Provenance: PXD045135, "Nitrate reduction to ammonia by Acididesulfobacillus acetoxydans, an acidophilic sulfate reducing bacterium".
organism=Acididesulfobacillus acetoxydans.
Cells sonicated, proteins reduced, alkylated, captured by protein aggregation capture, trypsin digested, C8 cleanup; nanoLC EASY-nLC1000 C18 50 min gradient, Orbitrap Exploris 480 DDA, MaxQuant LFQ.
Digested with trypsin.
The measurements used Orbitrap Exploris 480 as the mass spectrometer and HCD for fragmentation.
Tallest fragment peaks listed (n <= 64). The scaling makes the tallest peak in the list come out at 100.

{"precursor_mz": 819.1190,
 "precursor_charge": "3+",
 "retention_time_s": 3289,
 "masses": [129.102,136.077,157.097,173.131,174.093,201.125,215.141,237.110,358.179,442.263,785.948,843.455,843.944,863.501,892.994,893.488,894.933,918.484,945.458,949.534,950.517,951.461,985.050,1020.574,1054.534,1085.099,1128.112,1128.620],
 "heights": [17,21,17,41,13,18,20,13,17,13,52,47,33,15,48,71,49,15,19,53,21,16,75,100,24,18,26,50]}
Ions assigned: 785.948 = y13²⁺; 843.455 = y14²⁺; 892.994 = y15²⁺; 949.534 = y16²⁺; 985.050 = y17²⁺; 1020.574 = y18²⁺; 1128.112 = y20²⁺; 201.125 = b2; 173.131 = a2; 893.488 = y15²⁺ M+1; 1128.620 = y20²⁺ M+1
Possible peptides: {"SLSQAALVDGLIQLVEQRFPDR": 0.90}
Monoisotopic mass: 2454.3231 Da
Precursor mass error: +4.9 ppm
Cleavages seen: 7 of 21
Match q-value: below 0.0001
Precursor neutral mass: 2454.335 Da